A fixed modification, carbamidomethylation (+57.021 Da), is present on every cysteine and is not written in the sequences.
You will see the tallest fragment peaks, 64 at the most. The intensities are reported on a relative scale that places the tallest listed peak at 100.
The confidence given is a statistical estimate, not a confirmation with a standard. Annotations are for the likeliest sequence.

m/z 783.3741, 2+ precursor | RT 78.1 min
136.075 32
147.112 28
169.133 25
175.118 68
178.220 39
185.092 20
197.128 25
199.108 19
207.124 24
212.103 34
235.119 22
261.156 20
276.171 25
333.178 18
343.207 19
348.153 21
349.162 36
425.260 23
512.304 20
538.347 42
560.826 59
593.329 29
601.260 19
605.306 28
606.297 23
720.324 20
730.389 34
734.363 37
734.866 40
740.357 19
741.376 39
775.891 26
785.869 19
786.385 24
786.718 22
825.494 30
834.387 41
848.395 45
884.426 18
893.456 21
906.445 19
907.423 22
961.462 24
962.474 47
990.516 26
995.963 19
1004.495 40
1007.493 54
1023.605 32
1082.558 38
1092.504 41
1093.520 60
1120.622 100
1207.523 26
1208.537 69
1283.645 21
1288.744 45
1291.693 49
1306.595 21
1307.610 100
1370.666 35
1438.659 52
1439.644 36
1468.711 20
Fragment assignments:
  175.118 y1
  343.207 y3
  605.306 y5
  720.324 y6
  848.395 y7
  1092.504 y9
  1207.523 y10
  1306.595 y11
  961.462 b8
Proposed peptides:
- KMVDMLQDS(fo)FPAR (uncertain)

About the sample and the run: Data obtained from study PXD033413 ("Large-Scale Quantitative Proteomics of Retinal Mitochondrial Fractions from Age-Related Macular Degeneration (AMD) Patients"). The sample comes from Homo sapiens. The sample: material: retinal pigment epithelium, organelle-enriched fraction; clinical group: early AMD (Minnesota Grading System stage 2). Protein digestion was performed with trypsin. What were the spectra measured on? Orbitrap Fusion Lumos.